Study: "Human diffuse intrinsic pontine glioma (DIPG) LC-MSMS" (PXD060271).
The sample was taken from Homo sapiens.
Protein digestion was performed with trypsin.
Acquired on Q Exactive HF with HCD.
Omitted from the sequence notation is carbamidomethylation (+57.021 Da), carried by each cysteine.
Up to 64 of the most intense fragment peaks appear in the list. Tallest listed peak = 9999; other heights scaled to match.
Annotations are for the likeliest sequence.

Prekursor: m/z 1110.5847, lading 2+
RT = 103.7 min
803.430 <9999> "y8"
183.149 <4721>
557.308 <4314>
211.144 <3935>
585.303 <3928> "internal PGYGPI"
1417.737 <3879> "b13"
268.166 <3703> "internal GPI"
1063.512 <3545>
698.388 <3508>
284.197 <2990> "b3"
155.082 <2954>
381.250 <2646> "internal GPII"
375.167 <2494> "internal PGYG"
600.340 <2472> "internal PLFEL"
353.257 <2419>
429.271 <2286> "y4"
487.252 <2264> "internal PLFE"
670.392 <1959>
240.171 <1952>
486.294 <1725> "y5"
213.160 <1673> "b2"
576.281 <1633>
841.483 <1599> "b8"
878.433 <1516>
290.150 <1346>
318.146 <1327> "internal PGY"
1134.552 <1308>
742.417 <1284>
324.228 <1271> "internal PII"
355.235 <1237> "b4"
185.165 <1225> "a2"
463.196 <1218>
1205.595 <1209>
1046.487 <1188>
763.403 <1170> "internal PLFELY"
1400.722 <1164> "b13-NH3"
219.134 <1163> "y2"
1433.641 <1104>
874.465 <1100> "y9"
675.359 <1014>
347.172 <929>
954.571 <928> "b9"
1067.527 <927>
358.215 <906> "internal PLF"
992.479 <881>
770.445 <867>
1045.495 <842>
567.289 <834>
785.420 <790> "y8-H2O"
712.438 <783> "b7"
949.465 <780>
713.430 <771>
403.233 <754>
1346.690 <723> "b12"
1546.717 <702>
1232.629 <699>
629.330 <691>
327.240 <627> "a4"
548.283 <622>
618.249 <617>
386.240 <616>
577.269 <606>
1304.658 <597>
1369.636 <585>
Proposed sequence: LVAAPLFELYDNAPGYGPIIS (0.99)
Mods: none
Elemental formula: C106H158N22O30
Theoretical neutral mass: 2219.1514 Da
Precursor error: +1.5 ppm
Share of listed intensity explained: 50%
Bonds covered: 11 of 20
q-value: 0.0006
Organism: Homo sapiens
Precursor neutral mass: 2219.155 Da